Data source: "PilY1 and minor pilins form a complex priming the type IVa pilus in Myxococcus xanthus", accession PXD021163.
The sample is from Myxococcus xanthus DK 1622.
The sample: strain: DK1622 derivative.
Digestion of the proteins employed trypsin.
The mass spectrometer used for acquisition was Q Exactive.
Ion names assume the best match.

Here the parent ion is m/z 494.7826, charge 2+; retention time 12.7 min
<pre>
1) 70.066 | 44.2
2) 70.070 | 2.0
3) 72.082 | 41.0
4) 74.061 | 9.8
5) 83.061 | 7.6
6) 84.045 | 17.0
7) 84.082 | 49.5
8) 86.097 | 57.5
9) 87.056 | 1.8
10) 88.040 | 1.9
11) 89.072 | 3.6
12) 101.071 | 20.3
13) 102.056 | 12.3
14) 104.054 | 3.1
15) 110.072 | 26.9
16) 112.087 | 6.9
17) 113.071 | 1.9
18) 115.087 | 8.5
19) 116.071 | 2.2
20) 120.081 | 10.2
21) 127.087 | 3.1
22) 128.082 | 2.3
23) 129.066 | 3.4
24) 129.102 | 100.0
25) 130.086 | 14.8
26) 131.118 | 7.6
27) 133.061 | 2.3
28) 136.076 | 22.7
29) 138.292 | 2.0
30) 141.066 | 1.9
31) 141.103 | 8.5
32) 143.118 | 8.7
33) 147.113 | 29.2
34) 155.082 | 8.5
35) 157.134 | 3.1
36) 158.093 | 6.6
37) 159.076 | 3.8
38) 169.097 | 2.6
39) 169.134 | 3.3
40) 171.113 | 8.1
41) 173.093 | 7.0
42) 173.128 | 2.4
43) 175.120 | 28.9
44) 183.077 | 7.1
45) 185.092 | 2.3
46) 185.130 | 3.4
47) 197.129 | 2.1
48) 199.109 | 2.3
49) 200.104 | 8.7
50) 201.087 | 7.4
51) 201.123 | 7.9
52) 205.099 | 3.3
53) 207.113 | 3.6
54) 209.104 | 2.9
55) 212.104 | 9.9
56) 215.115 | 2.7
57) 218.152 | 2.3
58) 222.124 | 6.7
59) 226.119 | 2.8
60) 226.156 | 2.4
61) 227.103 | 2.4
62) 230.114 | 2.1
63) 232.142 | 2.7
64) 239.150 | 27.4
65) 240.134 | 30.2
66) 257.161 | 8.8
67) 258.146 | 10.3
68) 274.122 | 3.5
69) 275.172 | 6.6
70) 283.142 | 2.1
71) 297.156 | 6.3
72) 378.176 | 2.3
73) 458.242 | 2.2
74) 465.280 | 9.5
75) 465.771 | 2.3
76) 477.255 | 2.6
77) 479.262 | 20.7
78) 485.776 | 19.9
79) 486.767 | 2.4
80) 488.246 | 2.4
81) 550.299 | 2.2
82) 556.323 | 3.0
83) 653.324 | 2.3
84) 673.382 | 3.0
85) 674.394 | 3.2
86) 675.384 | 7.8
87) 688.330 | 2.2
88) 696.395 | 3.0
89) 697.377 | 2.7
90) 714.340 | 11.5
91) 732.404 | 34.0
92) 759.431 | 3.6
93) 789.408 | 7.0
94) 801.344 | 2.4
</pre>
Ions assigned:
| m/z | ion |
|---|---|
| 147.113 | y1 |
| 275.172 | y2 |
| 479.262 | y4 |
| 240.134 | y4++ |
| 675.384 | y6 |
| 732.404 | y7 |
| 257.161 | b2 |
| 129.102 | y1-H2O |
| 130.086 | y1-NH3 |
| 258.146 | y2-NH3 |
| 239.150 | b2-H2O |
| 297.156 | b3-NH3 |
| 550.299 | b6-NH3 |
| 101.071 | a1 |
| 485.776 | p-H2O++ |
| 70.066 | immonium P |
| 72.082 | immonium V |
| 84.045 | immonium Q-NH3 |
| 84.082 | immonium K-NH3 |
| 120.081 | immonium F |
Call: QKGPVGFQK
Confidence: firm
Mods: none; Chemical formula: C45H73N13O12; Intensity explained: 53%; Cleavages seen: 5 of 8; Observed mass: 987.551 Da